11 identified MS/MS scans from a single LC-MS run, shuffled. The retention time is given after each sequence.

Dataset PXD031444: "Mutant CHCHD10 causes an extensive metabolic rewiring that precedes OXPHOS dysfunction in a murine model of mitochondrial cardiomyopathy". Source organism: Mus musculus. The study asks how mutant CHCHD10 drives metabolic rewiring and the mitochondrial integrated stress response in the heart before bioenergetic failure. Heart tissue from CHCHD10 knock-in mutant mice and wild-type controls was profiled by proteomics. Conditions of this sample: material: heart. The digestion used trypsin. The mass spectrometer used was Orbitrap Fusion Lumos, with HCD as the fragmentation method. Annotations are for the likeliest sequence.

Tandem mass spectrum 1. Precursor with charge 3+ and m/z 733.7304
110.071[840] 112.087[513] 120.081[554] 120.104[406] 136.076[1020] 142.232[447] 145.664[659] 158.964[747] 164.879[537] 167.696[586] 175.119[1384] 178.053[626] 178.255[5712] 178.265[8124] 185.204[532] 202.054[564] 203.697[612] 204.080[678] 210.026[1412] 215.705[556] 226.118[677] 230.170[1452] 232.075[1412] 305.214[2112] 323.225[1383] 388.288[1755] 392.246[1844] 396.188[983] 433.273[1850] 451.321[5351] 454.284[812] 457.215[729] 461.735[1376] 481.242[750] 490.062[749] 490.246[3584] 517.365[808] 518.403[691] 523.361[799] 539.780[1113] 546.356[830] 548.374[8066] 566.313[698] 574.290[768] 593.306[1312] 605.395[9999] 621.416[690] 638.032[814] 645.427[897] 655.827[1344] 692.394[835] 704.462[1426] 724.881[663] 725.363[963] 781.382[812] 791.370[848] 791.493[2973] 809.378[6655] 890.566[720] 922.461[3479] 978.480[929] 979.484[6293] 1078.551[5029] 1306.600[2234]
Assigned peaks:
204.080  internal C[Carbamidomethyl]A-CO
232.075  internal C[Carbamidomethyl]A
305.214  cleaved tag
433.273  b1+
451.321  y1+
548.374  y2+
593.306  b2+
605.395  y3+
704.462  y4+
781.382  a4+
791.370  b4-H2O+
791.493  y5+
809.378  b4+
890.566  y6+
922.461  b5+
979.484  b6+
1078.551  b7+
Candidates:
- [TMTpro]-QC[Carbamidomethyl]SELGVC[Carbamidomethyl]AVSVGPK[TMTpro] | 0.99
Retention time: 56.3 min

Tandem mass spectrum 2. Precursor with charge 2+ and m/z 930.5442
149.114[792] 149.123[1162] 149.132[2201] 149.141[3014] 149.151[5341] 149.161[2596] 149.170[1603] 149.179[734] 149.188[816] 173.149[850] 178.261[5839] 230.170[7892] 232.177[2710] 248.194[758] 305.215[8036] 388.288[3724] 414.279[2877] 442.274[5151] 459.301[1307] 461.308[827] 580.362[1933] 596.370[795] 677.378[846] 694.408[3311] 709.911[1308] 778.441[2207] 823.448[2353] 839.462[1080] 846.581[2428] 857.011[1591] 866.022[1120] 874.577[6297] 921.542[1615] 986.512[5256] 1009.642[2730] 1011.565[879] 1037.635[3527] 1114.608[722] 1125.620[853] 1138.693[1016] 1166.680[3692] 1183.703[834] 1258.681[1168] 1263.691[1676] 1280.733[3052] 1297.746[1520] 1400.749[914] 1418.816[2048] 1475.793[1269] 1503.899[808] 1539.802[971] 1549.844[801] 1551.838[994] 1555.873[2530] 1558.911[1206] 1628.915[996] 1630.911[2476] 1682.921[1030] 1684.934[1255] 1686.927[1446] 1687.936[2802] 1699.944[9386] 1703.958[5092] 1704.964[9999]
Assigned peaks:
305.215  cleaved tag
414.279  a1+
442.274  b1+
580.362  y2+
677.378  y3-NH3+
694.408  y3+
709.911  y6++
823.448  y4+
839.462  internal K[TMTpro]YEN
846.581  a2+
857.011  b6++
874.577  b2+
921.542  precursor-H2O++
986.512  y5+
1009.642  a3+
1037.635  b3+
1138.693  a4+
1166.680  b4+
1263.691  b5-NH3+
1280.733  b5+
1418.816  y6+
Candidates:
- [TMTpro]-HK[TMTpro]YENK[TMTpro]E | 0.99
Retention time: 15.6 min

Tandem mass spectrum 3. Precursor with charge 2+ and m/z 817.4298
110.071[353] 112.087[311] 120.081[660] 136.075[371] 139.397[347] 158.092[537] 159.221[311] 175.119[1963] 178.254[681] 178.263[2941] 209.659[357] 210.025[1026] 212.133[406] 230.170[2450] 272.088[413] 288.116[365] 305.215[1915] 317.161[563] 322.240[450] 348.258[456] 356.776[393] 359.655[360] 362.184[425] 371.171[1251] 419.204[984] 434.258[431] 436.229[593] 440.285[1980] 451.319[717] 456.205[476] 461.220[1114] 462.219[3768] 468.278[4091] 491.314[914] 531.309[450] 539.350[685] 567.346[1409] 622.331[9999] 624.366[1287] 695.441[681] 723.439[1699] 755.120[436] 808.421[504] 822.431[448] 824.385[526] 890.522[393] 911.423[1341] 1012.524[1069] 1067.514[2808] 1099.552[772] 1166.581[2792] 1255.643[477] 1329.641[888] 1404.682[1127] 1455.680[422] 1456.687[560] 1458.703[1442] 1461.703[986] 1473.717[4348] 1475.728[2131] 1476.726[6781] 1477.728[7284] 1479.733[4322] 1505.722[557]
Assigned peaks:
112.087  immonium R-NH3
120.081  immonium F
136.075  immonium Y
158.092  y1-NH3+
175.119  y1+
305.215  cleaved tag
362.184  y3-NH3+
419.204  y4-NH3+
436.229  y4+
440.285  a1+
468.278  b1+
539.350  a2+
567.346  b2+
622.331  y6+
624.366  b3+
695.441  a4+
723.439  b4+
808.421  precursor-H2O++
824.385  y8+
911.423  y9+
1012.524  b7+
1067.514  y11+
1099.552  b8+
1166.581  y12+
1255.643  b10+
Candidates:
- [TMTpro]-YVGVSSDSVGGFR | 0.99
Retention time: 51.1 min

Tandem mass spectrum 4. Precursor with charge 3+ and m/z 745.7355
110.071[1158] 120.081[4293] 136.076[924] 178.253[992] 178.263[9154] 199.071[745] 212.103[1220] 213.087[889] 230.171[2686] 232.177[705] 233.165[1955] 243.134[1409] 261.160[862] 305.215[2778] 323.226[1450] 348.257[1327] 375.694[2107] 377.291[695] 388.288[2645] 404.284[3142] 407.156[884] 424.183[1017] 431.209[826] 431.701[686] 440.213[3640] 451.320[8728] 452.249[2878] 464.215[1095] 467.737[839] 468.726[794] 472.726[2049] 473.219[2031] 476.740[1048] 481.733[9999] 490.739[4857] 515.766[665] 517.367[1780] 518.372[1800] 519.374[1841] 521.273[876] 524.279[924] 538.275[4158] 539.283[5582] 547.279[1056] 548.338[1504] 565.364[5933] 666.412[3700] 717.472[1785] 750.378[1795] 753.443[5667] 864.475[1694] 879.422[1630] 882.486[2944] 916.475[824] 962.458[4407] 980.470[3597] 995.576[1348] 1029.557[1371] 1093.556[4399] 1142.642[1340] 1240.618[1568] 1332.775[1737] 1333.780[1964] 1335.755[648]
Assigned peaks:
120.081  immonium F
212.103  internal PN
233.165  internal LF-CO
243.134  internal LE
261.160  internal LF
305.215  cleaved tag
451.320  y1+
452.249  b1+
521.273  b2-H2O+
539.283  b2+
548.338  y2-NH3+
565.364  y2+
666.412  y3+
750.378  b4+
753.443  y4+
864.475  y5-H2O+
879.422  b5+
882.486  y5+
916.475  b6-CH4SO+
962.458  b6-H2O+
980.470  b6+
995.576  y6+
1029.557  b7-CH4SO+
1093.556  b7+
1142.642  y7+
1240.618  b8+
Candidates:
- [TMTpro]-M[Oxidation]SPNETLFLESTNK[TMTpro] | 0.99
Retention time: 62.7 min

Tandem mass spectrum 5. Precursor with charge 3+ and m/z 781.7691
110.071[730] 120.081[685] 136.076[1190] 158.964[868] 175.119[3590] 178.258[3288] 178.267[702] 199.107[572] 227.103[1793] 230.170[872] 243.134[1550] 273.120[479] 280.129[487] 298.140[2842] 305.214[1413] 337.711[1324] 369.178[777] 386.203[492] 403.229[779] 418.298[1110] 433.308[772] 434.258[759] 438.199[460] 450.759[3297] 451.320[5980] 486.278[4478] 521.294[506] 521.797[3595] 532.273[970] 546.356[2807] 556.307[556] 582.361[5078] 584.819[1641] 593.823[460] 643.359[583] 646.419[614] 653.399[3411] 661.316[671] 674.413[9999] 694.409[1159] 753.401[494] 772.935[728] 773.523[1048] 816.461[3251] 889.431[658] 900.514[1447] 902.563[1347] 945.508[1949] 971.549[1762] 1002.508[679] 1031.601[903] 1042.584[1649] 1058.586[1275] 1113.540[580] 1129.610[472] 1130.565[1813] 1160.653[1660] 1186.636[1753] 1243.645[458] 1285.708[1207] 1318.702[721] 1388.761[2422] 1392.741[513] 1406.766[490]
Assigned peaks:
136.076  immonium Y
199.107  internal PE-CO
227.103  internal PE
243.134  internal LE
280.129  internal PEA-H2O
298.140  internal PEA
305.214  cleaved tag
369.178  internal PEAA
418.298  b1+
433.308  y1-H2O+
451.320  y1+
546.356  b2+
582.361  y2+
646.419  a3+
653.399  y3+
674.413  b3+
816.461  y4+
900.514  b5+
945.508  y5+
971.549  b6+
1042.584  b7+
1058.586  y6+
1129.610  b8+
1186.636  b9+
1285.708  b10+
Candidates:
- [TMTpro]-LQQPEAASGVLEYAMK[TMTpro] | 0.99
Retention time: 80.9 min

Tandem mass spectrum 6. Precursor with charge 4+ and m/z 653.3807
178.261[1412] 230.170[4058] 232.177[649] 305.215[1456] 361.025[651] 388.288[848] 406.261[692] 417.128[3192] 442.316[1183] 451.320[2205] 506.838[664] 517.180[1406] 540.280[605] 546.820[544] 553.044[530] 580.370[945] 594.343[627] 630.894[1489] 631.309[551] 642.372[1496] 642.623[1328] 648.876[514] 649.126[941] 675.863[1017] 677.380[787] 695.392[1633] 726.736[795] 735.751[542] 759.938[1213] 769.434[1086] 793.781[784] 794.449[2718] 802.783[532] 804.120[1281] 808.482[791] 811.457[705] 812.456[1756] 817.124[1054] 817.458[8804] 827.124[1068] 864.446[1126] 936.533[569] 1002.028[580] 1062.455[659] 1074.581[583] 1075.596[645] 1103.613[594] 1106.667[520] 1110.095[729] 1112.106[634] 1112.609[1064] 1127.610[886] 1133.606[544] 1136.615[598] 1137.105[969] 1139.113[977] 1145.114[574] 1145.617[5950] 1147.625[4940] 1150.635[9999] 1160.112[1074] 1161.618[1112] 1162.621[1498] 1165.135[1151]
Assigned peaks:
305.215  cleaved tag
406.261  b1+
442.316  y2++
451.320  y1+
506.838  y3++
546.820  b7++
580.370  y4++
594.343  b3+
630.894  y5++
648.876  precursor-H2O++++
649.126  precursor-NH3++++
675.863  b9++
677.380  b4-H2O+
695.392  b4+
735.751  y13+++
759.938  y7++
808.482  b5+
864.446  b12++
936.533  b6+
1075.596  b7-NH3+
Candidates:
- [TMTpro]-TTSTLQREETFEK[TMTpro]K[TMTpro] | 0.99
Retention time: 37.4 min

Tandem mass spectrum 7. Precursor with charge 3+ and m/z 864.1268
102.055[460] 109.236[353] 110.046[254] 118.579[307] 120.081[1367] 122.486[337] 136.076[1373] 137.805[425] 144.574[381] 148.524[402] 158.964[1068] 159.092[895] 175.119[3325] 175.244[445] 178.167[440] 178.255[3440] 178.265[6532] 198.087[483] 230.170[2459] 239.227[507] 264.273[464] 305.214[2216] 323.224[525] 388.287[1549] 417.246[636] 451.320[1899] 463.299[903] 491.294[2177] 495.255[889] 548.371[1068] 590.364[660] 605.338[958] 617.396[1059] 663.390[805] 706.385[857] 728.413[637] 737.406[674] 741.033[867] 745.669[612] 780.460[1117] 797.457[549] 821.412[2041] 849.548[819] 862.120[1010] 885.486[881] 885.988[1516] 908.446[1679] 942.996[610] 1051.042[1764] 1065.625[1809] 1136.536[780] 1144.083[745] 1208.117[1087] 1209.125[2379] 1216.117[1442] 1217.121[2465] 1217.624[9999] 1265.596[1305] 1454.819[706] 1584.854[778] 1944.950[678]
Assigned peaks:
102.055  immonium E
120.081  immonium F
159.092  immonium W
175.119  y1+
305.214  cleaved tag
417.246  y3+
463.299  a1+
491.294  b1+
605.338  b2+
663.390  y8++
706.385  b3+
821.412  b4+
849.548  y4+
885.486  y12++
885.988  y12++ isotope
908.446  b5+
942.996  y13++
1065.625  y6+
1265.596  b8+
1454.819  y9+
Candidates:
- [TMTpro]-WNTDSVEEFLSEK[TMTpro]LER | 0.99
Retention time: 101.6 min

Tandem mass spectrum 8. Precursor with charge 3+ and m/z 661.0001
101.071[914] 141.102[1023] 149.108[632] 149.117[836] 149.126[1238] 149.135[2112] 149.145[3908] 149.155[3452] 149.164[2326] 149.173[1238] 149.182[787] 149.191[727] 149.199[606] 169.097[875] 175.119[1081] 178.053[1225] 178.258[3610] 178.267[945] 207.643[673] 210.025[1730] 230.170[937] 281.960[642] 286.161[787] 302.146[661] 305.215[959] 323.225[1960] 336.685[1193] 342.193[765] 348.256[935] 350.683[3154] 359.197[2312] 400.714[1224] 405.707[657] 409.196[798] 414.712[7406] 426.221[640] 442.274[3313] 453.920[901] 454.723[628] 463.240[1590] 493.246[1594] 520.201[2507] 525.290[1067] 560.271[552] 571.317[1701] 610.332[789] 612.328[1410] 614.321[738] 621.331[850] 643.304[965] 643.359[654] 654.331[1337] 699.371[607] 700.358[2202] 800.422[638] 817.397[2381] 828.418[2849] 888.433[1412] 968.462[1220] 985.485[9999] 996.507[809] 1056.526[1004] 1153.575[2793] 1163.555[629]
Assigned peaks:
101.071  immonium Q
141.102  internal PA-CO
169.097  internal PA
175.119  y1+
286.161  b2++
305.215  cleaved tag
350.683  b3++
405.707  b4-H2O++
414.712  b4++
426.221  y3+
442.274  b1+
454.723  b5-NH3++
463.240  b5++
493.246  y8++
525.290  y4+
560.271  internal PAYEV
571.317  b2+
654.331  y5+
700.358  b3+
800.422  a4+
817.397  y6+
828.418  b4+
888.433  y7+
968.462  y8-NH3+
985.485  y8+
996.507  b6+
1056.526  y9+
1153.575  y10+
Candidates:
- [TMTpro]-HEEQPAPAYEVHNR | 0.99
Retention time: 12.8 min

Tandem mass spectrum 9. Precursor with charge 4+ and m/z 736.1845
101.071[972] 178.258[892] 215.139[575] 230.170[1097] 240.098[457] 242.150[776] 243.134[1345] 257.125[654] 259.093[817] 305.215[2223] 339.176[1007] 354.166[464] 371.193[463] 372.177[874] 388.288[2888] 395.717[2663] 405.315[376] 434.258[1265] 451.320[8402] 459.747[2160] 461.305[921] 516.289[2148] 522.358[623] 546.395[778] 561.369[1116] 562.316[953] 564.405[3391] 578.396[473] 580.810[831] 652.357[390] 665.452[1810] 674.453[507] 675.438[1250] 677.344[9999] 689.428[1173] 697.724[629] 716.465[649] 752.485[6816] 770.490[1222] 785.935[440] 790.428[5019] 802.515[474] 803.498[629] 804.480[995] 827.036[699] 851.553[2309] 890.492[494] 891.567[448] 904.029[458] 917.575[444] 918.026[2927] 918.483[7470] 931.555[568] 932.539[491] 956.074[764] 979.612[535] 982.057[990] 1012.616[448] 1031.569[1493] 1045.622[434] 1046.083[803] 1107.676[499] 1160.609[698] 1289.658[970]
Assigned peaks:
101.071  immonium Q
215.139  internal TL
242.150  internal LQ
243.134  internal LE
257.125  internal QQ
259.093  internal EE
305.215  cleaved tag
354.166  internal LEE-H2O
371.193  internal QLE
372.177  internal LEE
434.258  b1+
451.320  y1+
546.395  y2-H2O+
561.369  internal K[TMTpro]Q
562.316  b2+
564.405  y2+
665.452  y3+
674.453  internal LK[TMTpro]Q
675.438  internal ELK[TMTpro]
677.344  b3+
689.428  internal K[TMTpro]QQ
752.485  y4+
770.490  y8++
790.428  b4+
802.515  internal LK[TMTpro]QQ
803.498  internal ELK[TMTpro]Q
804.480  internal EELK[TMTpro]
827.036  y9++
851.553  y5+
890.492  a5+
918.026  b10++
918.483  b5+
956.074  y11++
979.612  y6+
982.057  b11++
1012.616  y12++
1031.569  b6+
1046.083  b12++
1107.676  y7+
1160.609  b7+
1289.658  b8+
Candidates:
- [TMTpro]-EQDLQLEELK[TMTpro]QQVSTLK[TMTpro] | 0.99
Retention time: 87.2 min

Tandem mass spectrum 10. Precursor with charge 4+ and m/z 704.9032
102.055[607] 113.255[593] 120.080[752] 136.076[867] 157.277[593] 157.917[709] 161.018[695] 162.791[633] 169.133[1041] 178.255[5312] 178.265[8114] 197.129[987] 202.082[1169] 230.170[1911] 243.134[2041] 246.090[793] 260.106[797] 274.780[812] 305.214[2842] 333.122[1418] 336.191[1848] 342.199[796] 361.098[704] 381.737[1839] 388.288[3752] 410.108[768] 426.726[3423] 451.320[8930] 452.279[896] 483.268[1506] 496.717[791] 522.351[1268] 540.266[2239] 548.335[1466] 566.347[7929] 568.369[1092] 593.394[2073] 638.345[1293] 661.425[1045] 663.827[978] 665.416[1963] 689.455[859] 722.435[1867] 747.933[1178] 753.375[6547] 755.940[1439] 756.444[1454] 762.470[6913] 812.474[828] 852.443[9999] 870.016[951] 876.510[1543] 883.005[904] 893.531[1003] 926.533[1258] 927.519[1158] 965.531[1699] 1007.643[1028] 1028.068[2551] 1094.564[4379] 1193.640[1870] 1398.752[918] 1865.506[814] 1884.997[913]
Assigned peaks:
102.055  immonium E
120.080  immonium F
169.133  internal PV-CO
197.129  internal PV
202.082  internal SN
243.134  internal LE
305.214  cleaved tag
342.199  internal VLE
381.737  y4++
451.320  y1+
452.279  b1+
548.335  y2-H2O+
566.347  y2+
638.345  b3+
661.425  internal IK[TMTpro]D
665.416  y3+
753.375  b4+
755.940  y8++
756.444  y8++ isotope
762.470  y4+
812.474  y9++
852.443  b5+
870.016  b10++
876.510  y5+
926.533  y11++
965.531  b6+
1028.068  b13++
1094.564  b7+
1193.640  b8+
Candidates:
- [TMTpro]-FGEDVLEVIK[TMTpro]DSNPVDK[TMTpro] | 0.99
Retention time: 103.0 min

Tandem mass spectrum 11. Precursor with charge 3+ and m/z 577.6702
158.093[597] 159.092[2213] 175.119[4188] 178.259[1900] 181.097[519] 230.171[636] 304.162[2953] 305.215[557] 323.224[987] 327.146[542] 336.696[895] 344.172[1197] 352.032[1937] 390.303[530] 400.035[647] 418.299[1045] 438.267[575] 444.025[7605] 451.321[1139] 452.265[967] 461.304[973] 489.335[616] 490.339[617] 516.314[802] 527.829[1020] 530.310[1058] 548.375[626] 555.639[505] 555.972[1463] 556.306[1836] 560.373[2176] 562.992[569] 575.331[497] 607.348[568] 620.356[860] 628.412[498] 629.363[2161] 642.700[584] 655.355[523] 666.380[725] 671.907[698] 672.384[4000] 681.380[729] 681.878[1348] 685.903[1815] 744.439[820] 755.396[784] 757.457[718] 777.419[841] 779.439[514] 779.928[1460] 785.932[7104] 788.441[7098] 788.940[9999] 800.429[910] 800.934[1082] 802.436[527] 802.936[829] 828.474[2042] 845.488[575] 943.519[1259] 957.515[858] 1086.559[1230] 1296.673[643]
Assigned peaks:
158.093  y1-NH3+
159.092  immonium W
175.119  y1+
305.215  cleaved tag
323.224  b3++
336.696  y5++
344.172  y2-NH3+
390.303  a1+
418.299  b1+
452.265  b5++
489.335  b2+
530.310  b7++
575.331  y4+
620.356  b9-H2O++
628.412  b3-NH3+
629.363  b9++
655.355  y5-NH3+
672.384  y5+
685.903  b10++
757.457  b4-NH3+
828.474  y7+
943.519  b6-NH3+
957.515  y8+
1086.559  y9+
1296.673  y11-NH3+
Candidates:
- [TMTpro]-IAREEGVPTLWR | 0.99
Retention time: 57.9 min